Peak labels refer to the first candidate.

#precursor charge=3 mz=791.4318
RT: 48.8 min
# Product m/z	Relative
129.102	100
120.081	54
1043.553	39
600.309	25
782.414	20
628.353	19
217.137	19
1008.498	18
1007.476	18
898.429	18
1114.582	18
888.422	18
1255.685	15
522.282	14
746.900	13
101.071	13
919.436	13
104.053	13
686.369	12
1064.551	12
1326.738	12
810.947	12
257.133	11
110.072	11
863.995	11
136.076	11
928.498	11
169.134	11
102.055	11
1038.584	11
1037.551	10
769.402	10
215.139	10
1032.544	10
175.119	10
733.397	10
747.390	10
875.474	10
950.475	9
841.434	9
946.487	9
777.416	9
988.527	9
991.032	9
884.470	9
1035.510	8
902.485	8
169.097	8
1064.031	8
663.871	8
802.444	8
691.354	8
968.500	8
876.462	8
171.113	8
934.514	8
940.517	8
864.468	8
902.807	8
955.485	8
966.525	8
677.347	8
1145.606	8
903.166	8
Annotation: 691.354 = y5, 875.474 = y7, 946.487 = y8, 1043.553 = y9, 522.282 = y9 2+, 1114.582 = y10, 919.436 = b8, 1145.606 = b10, 129.102 = y1-H2O, 928.498 = y8-H2O, 934.514 = y17-NH3 2+, 217.137 = a2, 101.071 = Imm-Q, 104.053 = Imm-M, 120.081 = Imm-F
Rank 1: IMQDGFQVILLAPALADDWKK
Certainty: fairly confident
Formula: C110H174N26O30S
Intensity explained: 38%
Bonds covered: 7 of 20
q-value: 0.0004
From protein: Glycoside hydrolase family 95 (Amuc_0186, B2UM81)
Measured neutral mass: 2371.274 Da
Order taken from the database: I1-V8, L15-A16, D17-K21

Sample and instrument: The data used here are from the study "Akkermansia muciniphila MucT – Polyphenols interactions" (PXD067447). The sample originates from Akkermansia muciniphila ATCC BAA-835. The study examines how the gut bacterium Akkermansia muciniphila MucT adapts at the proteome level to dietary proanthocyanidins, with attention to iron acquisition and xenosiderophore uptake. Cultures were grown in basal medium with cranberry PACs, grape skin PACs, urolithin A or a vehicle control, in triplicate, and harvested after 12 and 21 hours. Recorded for this sample: strain: MucT (ATCC BAA-835); material: cells; medium: basal medium; treatment: vehicle control; time: 21 h. Digestion: trypsin. Mass spectrometer: Orbitrap Exploris 480. Fragmentation method: HCD.